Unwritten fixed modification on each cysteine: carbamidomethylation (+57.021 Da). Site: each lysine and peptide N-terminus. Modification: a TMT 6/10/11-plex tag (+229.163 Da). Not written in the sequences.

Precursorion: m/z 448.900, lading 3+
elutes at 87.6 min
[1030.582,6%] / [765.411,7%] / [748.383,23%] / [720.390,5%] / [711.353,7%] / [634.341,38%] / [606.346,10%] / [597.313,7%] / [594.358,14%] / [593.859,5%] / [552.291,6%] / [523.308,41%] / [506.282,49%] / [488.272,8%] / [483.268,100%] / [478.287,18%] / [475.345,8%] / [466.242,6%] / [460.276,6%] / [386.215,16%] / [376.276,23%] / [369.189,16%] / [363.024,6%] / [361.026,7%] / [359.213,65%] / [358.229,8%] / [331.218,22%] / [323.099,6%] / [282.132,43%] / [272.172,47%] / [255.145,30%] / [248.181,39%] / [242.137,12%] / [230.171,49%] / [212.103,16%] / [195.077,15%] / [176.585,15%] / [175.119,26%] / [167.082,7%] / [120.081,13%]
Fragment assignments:
  483.27 y4
  359.21 b1
  506.28 b2
  230.17 tag ion
  272.17 y2
  634.34 b3
  255.15 y2-NH3
  175.12 y1
  748.38 b4
  331.22 a1
  478.29 a2
  369.19 y3-NH3
  386.22 y3
  212.10 int NP
  120.08 Imm-F
  242.14 y4(2+)
  606.35 a3
  488.27 b2-H2O
  597.31 y5
  711.35 y6
  466.24 y4-NH3
  720.39 a4
ID: EFQNNPNPR
Assignment confidence: 99%
PTMs: only the fixed ones; Chemical formula: C55[13C]4H90N17[15N]O18; Protein's organism: Homo sapiens; Order not fixed by the main ion series: none

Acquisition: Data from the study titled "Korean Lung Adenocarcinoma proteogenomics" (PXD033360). Sample: Homo sapiens. The digesting enzyme was trypsin. Setup: Q Exactive, HCD.